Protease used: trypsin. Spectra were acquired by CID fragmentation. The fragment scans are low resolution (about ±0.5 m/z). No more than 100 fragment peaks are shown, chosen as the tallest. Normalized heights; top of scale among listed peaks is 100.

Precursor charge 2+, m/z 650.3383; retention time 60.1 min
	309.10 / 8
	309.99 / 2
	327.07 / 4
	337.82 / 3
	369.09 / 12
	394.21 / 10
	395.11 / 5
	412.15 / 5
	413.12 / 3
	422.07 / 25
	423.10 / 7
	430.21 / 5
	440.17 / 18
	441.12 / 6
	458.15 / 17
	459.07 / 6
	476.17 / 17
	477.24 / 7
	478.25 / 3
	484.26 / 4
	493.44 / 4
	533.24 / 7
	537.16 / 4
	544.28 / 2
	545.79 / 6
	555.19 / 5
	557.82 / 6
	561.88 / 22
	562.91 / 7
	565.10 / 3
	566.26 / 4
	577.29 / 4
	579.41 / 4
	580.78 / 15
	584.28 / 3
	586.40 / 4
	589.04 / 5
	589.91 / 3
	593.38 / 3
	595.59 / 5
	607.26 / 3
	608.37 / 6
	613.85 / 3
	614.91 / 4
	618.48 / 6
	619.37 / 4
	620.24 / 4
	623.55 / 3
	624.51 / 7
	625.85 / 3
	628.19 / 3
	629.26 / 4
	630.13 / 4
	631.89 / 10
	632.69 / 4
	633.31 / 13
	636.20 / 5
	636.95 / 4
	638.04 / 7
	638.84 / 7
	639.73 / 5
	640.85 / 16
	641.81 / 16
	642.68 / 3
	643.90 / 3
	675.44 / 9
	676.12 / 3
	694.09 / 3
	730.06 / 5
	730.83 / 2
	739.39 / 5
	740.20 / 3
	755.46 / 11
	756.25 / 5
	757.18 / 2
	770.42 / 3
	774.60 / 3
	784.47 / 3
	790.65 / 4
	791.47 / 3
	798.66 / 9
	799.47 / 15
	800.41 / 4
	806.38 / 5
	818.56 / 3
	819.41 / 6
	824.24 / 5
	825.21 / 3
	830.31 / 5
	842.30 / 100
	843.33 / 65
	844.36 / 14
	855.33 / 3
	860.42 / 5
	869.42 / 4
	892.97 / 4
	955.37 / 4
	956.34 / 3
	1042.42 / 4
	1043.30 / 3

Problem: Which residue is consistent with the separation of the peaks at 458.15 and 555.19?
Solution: The spacing of 97.04 matches proline (P), whose residue mass is 97.05.

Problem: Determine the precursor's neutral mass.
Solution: 1298.662 Da, which is the difference m/z − 1.00728 multiplied by 2.

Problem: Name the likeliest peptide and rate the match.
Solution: EGASLPVGLWDR
Estimated probability: 99%
Next best: none

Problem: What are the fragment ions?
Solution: 476.17 (y3 +WDR), 842.30 (y7), 422.07 (y7 2+), 1042.42 (y9 +SL), 458.15 (b5), 555.19 (b6 +P), 327.07 (b4-H2O), 440.17 (b5-H2O), 806.38 (b9-H2O), 430.21 (a5), 441.12 (b5-H2O iso1), 477.24 (y3 iso1), 843.33 (y7 iso1)

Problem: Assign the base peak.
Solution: The peak at m/z 842.30 is y7: the last 7 residues (PVGLWDR), charge 1+.

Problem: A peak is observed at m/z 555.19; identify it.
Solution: Peak at m/z 555.19, assigned b6: the first 6 residues (EGASLP), charge 1+.

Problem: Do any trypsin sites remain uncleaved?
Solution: It has none.

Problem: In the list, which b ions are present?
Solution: b5 and b6.